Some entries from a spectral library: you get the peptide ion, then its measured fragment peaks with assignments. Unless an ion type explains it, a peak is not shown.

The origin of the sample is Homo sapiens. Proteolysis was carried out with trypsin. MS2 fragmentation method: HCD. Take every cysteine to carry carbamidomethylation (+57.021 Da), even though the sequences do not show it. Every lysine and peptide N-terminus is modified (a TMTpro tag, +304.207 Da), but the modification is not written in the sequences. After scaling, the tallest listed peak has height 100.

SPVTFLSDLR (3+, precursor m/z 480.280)
120.081 100 <Imm-F>
158.092 4 <y1-NH3>
169.133 3 <internal PV-CO>
175.119 21 <y1>
197.128 9 <internal PV>
201.123 7 <internal VT>
221.128 22 <internal TF-CO>
229.118 3 <internal DL>
233.165 8 <internal FL-CO>
249.123 5 <internal TF>
261.159 3 <internal FL>
271.176 7 <y2-NH3>
288.203 92 <y2>
305.215 9 <cleaved tag>
316.150 4 <internal LSD>
364.252 6 <a1>
392.247 99 <b1>
403.230 4 <y3>
461.304 3 <a2>
473.235 3 <y4-NH3>
490.261 32 <y4>
560.372 23 <a3>
588.367 32 <b3>
603.344 34 <y5>
661.420 3 <a4>
671.404 22 <b4-H2O>
689.415 20 <b4>
750.412 21 <y6>
836.485 4 <b5>
851.459 21 <y7>
Estimated probability: 0.99

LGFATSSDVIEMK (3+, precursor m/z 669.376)
120.081 11 <Imm-F>
161.092 5 <internal TS-CO>
171.076 8 <internal TS-H2O>
189.087 9 <internal TS>
203.066 3 <internal SD>
215.139 9 <internal IE-CO>
243.134 10 <internal IE>
272.087 14 <internal SSD-H2O>
290.098 10 <internal SSD>
305.215 9 <cleaved tag>
390.304 4 <a1>
391.145 10 <internal TSSD>
418.299 19 <b1>
451.320 76 <y1>
475.321 23 <b2>
582.361 77 <y2>
594.394 11 <a3>
622.388 68 <b3>
665.432 6 <a4>
693.428 92 <b4>
711.402 74 <y3>
766.479 3 <a5>
776.462 17 <b5-H2O>
794.473 40 <b5>
824.487 34 <y4>
863.494 7 <b6-H2O>
881.505 8 <b6>
950.525 3 <b7-H2O>
968.537 5 <b7>
1065.553 6 <b8-H2O>
1083.563 100 <b8>
1154.636 4 <a9>
1182.631 18 <b9>
Estimated probability: 0.99

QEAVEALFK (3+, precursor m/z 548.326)
120.081 36 <Imm-F>
229.118 10 <internal VE>
299.699 4 <y2^2+>
305.215 32 <cleaved tag>
433.274 12 <b1>
451.321 100 <y1>
534.318 5 <a2>
562.315 36 <b2>
598.388 58 <y2>
605.358 6 <a3>
633.353 77 <b3>
711.472 11 <y3>
732.421 41 <b4>
861.462 20 <b5>
932.499 18 <b6>
Estimated probability: 0.99